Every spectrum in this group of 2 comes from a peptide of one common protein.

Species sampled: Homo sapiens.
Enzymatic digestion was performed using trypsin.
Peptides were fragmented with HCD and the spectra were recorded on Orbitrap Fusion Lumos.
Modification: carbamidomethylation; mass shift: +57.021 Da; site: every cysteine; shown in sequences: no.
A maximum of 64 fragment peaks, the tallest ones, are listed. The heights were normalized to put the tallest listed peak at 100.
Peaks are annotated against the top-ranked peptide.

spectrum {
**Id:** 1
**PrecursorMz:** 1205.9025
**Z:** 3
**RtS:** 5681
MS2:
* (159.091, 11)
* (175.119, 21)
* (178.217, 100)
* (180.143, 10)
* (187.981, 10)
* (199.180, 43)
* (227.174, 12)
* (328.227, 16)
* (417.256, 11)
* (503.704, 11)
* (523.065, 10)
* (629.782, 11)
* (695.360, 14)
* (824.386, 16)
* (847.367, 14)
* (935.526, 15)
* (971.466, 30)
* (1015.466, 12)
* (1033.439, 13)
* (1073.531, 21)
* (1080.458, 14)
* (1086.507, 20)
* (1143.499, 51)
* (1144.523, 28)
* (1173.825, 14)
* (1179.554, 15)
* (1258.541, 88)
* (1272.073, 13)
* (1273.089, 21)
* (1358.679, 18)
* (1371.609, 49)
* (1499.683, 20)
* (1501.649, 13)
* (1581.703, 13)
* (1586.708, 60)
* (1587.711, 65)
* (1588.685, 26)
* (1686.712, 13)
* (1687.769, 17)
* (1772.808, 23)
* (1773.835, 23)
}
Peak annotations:
* 159.091 = imm W
* 175.119 = y(1)
* 199.180 = a(2)
* 227.174 = b(2)
* 328.227 = b(3)
* 417.256 = y(2)
* 629.782 = y(9)^2
* 695.360 = y(4)
* 824.386 = y(5)
* 971.466 = y(6)
* 1015.466 = y(16)^2
* 1073.531 = b(9)
* 1086.507 = y(7)
* 1143.499 = y(8)
* 1258.541 = y(9)
* 1272.073 = y(20)^2
* 1358.679 = b(11)
* 1371.609 = y(10)
* 1499.683 = y(11)
* 1586.708 = y(12)
* 1587.711 = y(12) 13C
* 1772.808 = y(14)
Candidate: LITETNCQLWVVEEQSVSQIDGDFEDYK(gg)R, 99%

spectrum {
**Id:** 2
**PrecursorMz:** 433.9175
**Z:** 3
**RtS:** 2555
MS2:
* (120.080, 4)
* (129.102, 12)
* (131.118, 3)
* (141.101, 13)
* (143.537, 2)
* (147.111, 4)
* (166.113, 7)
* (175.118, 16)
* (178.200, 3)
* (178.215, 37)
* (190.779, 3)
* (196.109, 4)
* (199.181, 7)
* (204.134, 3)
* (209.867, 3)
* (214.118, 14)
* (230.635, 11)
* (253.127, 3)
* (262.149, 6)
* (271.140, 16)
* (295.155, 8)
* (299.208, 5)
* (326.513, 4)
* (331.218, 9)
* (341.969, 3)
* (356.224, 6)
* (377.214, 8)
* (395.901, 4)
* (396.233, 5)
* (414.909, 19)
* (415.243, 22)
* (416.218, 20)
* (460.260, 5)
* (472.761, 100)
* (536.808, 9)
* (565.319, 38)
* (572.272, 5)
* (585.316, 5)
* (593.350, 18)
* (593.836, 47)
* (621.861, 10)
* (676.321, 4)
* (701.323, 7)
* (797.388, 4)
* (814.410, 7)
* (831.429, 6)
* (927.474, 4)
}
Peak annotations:
* 166.113 = y(2)^2
* 175.118 = y(1)
* 230.635 = y(3)^2
* 295.155 = y(4)^2
* 331.218 = y(2)
* 356.224 = b(2)
* 416.218 = y(6)^2
* 460.260 = y(3)
* 472.761 = y(7)^2
* 572.272 = y(4)-NH3
* 585.316 = y(8)-NH3^2
* 593.836 = y(8)^2
* 701.323 = y(5)-NH3
* 814.410 = y(6)-NH3
* 831.429 = y(6)
* 927.474 = y(7)-NH3
Candidate: LK(gg)LLEEERR, 99%

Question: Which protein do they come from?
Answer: ATP-binding cassette sub-family F member 1 (ABCF1, Q8NE71).

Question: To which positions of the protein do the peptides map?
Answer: LKLLEEERR (388-396), LITETNCQLWVVEEQSVSQIDGDFEDYKR (801-829).

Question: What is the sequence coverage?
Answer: A total of 38 of 845 residues (4%).